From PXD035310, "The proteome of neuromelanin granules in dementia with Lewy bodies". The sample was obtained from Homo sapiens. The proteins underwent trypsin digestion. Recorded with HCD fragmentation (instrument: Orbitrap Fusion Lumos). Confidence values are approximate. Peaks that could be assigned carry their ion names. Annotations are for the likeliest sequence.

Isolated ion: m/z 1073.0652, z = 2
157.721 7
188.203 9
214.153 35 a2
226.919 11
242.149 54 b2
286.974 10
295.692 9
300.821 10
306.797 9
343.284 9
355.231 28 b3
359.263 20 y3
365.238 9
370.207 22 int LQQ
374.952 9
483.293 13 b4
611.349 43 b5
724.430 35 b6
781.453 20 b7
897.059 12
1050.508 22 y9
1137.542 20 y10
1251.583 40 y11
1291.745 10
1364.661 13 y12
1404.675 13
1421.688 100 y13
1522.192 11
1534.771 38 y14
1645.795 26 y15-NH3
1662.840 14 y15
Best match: (cam)-AILQQLGLNSTC(cam)DDSILVK (moderate)